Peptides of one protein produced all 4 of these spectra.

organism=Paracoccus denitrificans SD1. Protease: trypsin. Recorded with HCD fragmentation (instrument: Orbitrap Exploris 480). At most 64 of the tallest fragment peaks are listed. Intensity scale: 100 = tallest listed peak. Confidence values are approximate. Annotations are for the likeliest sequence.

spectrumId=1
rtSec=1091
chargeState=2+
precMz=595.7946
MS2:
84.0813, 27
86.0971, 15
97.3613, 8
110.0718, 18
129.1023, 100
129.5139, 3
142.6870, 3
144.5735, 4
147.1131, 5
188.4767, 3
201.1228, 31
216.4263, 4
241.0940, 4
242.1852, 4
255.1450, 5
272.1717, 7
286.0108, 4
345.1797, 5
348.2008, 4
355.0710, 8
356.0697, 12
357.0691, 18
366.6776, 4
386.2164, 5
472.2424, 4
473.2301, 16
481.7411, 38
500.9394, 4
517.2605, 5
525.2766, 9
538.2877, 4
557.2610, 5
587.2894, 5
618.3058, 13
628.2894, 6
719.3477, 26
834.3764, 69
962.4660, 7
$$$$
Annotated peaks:
- 84.0813: immonium K-NH3
- 86.0971: immonium L/I
- 201.1228: a2
- 242.1852: int. LK
- 255.1450: y2-NH3
- 272.1717: y2
- 345.1797: int. KDT
- 386.2164: y3
- 472.2424: b4
- 473.2301: y8-NH3^2
- 481.7411: y8^2
- 517.2605: y4
- 538.2877: y9^2
- 587.2894: prec-NH3^2
- 618.3058: y5
- 719.3477: y6
- 834.3764: y7
- 962.4660: y8
Rank 1: DLKDTTMNPR, 99%

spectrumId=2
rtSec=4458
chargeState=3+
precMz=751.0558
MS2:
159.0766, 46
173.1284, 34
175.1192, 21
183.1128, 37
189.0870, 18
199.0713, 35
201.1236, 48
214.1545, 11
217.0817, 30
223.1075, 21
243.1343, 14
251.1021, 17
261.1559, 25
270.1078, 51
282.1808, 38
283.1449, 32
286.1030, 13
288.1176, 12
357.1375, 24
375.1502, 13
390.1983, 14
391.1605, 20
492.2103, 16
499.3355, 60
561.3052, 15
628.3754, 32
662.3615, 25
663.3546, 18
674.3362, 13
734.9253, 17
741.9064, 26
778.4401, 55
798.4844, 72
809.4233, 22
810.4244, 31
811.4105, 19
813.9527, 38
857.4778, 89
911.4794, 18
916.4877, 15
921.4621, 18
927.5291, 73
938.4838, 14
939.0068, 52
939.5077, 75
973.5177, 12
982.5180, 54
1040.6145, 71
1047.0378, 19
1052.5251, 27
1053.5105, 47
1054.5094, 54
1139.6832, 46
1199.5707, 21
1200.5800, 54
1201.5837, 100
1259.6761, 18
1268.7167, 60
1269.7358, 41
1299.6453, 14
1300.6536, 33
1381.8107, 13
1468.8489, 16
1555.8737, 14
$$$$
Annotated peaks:
- 159.0766: b2
- 173.1284: int. SI-CO
- 183.1128: int. SI-H2O
- 189.0870: int. SE-CO
- 199.0713: int. SE-H2O
- 201.1236: int. SI
- 217.0817: int. SE
- 223.1075: int. SY-CO
- 243.1343: int. IE
- 251.1021: int. SY
- 270.1078: b3-H2O
- 288.1176: b3
- 357.1375: b4-H2O
- 375.1502: b4
- 499.3355: y4
- 628.3754: y5
- 734.9253: y13^2
- 778.4401: y14^2
- 798.4844: y7
- 813.9527: y15^2
- 857.4778: y16^2
- 927.5291: y8
- 939.0068: y17^2
- 939.5077: y17^2+i
- 973.5177: y18-H2O^2
- 982.5180: y18^2
- 1040.6145: y9
- 1047.0378: y19^2
- 1139.6832: y10
- 1268.7167: y11
- 1381.8107: y12
- 1468.8489: y13
- 1555.8737: y14
Rank 1: ASESYSASSIEVLEGLEPVRK, 99%

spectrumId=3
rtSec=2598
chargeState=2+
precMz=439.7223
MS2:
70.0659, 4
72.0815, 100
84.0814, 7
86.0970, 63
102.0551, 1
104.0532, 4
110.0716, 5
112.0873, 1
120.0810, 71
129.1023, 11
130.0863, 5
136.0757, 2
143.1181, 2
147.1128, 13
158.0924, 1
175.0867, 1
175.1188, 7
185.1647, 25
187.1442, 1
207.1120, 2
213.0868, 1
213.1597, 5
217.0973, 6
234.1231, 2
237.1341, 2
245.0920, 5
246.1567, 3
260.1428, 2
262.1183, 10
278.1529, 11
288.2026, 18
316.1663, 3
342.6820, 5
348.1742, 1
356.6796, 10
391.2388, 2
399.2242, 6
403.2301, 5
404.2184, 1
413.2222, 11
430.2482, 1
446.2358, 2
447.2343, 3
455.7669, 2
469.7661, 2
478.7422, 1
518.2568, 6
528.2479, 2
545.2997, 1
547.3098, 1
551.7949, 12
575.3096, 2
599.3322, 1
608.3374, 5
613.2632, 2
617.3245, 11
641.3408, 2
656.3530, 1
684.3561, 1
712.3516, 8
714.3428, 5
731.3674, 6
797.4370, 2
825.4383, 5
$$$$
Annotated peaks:
- 72.0815: immonium V
- 86.0970: immonium L/I
- 112.0873: immonium R-NH3
- 120.0810: immonium F
- 158.0924: y1-NH3
- 175.1188: y1
- 234.1231: a2
- 245.0920: b2-NH3
- 262.1183: b2
- 288.2026: y2
- 403.2301: y3
- 518.2568: y4
- 617.3245: y5
- 714.3428: y6-NH3
- 731.3674: y6
Rank 1: FNVDDLR, 99%

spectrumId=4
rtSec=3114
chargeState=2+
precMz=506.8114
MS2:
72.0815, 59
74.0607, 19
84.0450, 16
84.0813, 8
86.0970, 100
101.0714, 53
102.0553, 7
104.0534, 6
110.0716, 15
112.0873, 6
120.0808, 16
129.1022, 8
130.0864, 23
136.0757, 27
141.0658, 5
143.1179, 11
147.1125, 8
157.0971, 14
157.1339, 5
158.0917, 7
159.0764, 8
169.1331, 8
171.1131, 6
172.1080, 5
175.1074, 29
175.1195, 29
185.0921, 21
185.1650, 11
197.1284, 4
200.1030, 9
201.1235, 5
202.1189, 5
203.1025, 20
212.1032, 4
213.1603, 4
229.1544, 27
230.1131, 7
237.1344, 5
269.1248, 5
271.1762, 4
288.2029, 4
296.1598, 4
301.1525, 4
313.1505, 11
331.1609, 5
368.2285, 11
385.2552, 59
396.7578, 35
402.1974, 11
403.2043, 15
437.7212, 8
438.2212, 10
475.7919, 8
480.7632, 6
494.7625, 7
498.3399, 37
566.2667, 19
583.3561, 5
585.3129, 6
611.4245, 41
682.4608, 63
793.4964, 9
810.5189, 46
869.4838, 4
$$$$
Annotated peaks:
- 74.0607: a1
- 84.0450: immonium Q-NH3
- 86.0970: immonium L/I
- 101.0714: immonium Q
- 112.0873: immonium R-NH3
- 158.0917: y1-NH3
- 172.1080: int. QA-CO
- 175.1074: a2
- 175.1195: y1
- 185.0921: b2-H2O
- 200.1030: int. QA
- 202.1189: int. TQ-CO
- 203.1025: b2
- 212.1032: int. TQ-H2O
- 230.1131: int. TQ
- 271.1762: y2-NH3
- 288.2029: y2
- 301.1525: int. TQA
- 313.1505: b3-H2O
- 331.1609: b3
- 368.2285: y3-NH3
- 385.2552: y3
- 402.1974: b4
- 498.3399: y4
- 611.4245: y5
- 682.4608: y6
- 793.4964: y7-NH3
- 810.5189: y7
Rank 1: TTQALLPLR, 99%

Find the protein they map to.
DNA topoisomerase 4 subunit B (parE, A1B339).

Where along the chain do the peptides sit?
ASESYSASSIEVLEGLEPVRK (12-32), TTQALLPLR (456-464), FNVDDLR (499-505), DLKDTTMNPR (597-606).

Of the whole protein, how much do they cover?
47 of its 656 residues (7%).